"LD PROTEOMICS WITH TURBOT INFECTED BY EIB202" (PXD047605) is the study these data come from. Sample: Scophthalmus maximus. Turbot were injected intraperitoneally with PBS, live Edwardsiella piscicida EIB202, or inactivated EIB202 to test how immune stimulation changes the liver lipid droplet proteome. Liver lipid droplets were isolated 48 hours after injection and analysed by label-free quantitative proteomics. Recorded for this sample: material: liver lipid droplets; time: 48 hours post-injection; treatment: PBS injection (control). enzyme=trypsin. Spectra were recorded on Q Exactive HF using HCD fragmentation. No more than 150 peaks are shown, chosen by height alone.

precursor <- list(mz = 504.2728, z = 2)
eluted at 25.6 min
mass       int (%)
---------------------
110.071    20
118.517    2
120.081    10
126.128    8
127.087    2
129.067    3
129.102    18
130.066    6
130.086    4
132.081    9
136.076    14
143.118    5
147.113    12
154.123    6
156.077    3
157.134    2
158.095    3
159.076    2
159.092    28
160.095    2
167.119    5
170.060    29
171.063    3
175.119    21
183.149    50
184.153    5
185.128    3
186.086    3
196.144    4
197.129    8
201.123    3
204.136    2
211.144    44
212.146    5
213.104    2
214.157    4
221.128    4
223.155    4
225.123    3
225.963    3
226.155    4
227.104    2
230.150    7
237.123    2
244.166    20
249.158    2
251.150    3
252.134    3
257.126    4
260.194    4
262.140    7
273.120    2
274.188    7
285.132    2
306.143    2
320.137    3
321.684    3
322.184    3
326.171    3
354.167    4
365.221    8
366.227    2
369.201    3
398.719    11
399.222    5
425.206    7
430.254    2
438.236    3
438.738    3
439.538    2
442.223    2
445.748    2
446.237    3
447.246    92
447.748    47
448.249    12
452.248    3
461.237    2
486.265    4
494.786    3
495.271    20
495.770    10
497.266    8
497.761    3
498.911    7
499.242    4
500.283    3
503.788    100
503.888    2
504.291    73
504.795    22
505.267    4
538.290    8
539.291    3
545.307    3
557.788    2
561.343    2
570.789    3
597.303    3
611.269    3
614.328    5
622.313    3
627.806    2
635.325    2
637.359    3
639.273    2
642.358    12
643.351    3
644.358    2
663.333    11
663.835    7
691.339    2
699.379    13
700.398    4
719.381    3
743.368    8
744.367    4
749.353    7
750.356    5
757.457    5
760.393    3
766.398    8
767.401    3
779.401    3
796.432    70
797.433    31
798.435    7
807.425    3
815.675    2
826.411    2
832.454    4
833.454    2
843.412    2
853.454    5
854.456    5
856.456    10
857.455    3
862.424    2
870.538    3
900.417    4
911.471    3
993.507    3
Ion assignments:
m/z 147.11: y1 +K
m/z 262.14: y2 +D
m/z 425.21: y3 +Y
m/z 538.29: y4 +L
m/z 637.36: y5 +V
m/z 766.40: y6 +E
m/z 129.10: y1-H2O
m/z 130.09: y1-NH3
m/z 225.12: b2-NH3
m/z 354.17: b3-NH3
m/z 452.25: b4-H2O
m/z 214.16: a2
m/z 495.27: prec-H2O^2+
m/z 136.08: Y immonium
m/z 495.77: prec-H2O^2+ 13C
m/z 539.29: y4 13C
m/z 767.40: y6 13C
Assignment: QLEVLYDK
Posterior probability: 90%
Other possibilities: none
Mods: none
Formula: C46H74N10O15
Monoisotopic mass: 1006.5335 Da
Matched intensity: 11%
Cleavages seen: 6 of 7
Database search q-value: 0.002
Likely interfering peptide: WANFHLENAGQPK, 3+, precursor 504.59. Ions: y2 244.17, y5 500.28, y6 614.33, y7 743.37, y8 856.46